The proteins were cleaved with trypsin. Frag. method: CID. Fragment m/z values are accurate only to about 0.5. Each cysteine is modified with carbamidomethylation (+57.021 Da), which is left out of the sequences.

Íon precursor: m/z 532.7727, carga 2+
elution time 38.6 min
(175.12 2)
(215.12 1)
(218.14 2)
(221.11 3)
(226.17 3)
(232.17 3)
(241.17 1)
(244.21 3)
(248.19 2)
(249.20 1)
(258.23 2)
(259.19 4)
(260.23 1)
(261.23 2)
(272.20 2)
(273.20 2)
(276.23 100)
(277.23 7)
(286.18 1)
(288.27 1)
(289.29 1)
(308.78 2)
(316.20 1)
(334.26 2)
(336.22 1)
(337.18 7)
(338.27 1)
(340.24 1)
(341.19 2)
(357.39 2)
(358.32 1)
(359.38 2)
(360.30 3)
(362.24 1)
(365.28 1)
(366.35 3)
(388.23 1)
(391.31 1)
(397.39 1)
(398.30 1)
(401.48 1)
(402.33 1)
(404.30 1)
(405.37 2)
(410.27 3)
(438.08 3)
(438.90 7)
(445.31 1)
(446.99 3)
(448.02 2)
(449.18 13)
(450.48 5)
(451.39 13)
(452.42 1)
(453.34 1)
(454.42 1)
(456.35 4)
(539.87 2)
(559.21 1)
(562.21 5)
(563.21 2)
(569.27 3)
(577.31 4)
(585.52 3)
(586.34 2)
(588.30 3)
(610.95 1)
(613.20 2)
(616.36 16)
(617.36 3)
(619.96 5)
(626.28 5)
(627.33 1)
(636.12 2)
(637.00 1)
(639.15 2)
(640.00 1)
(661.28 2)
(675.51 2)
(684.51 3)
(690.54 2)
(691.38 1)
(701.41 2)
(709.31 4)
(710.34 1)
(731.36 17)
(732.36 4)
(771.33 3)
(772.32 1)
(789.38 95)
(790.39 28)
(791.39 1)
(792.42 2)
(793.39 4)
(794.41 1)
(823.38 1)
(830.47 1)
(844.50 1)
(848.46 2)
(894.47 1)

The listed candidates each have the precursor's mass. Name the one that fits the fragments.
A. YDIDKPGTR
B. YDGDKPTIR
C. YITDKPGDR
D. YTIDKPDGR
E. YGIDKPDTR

Which one? E, YGIDKPDTR.

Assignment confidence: almost certain, 99%
Identified fragments: y1 175.12 | y2 276.23 | y5 616.36 | y6 731.36 | y8++ 451.39 | b2 221.11 | b4 449.18 | b5 577.31 | b7 789.38 | y2-H2O 258.23 | y2-NH3 259.19 | b7-H2O 771.33 | y5 M+1 617.36 | y6 M+1 732.36 | b7 M+1 790.39